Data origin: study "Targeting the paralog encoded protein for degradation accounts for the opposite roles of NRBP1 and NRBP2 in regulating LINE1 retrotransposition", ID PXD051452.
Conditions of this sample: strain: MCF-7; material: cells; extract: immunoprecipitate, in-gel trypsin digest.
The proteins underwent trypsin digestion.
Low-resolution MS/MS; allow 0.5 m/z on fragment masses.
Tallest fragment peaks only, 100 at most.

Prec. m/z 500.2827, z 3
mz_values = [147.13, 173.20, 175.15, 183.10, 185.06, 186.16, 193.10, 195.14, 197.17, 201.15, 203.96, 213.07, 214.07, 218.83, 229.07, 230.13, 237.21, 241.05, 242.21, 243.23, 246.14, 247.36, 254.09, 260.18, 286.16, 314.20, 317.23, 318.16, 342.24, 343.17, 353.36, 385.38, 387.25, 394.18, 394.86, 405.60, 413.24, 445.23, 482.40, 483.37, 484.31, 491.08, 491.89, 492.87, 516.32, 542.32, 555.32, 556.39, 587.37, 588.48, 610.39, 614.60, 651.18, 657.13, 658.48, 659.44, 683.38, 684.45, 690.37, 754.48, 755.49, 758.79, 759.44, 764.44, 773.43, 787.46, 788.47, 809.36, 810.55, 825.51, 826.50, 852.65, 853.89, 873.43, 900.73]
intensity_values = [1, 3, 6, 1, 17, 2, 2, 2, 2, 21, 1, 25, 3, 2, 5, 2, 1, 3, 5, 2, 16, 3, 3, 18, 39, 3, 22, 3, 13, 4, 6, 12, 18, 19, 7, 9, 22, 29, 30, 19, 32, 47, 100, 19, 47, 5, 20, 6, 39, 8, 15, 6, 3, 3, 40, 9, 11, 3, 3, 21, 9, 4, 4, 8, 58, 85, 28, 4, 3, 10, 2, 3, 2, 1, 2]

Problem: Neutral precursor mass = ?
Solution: Applying (m/z − 1.00728) × 3 yields 1497.826 Da.

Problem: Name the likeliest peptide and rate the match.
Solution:
* EVRLGRNGVEEIK, 98%

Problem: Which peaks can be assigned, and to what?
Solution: 201.15: a2, 229.07: b2, 242.21: y2-18, 260.18: y2, 385.38: b3, 394.86: y7^2, 413.24: b7^2, 482.40: b9-18^2, 491.08: b9^2, 555.32: b5, 556.39: b5 iso1, 825.51: b7, 826.50: b7 iso1

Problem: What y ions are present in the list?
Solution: y2 and y7.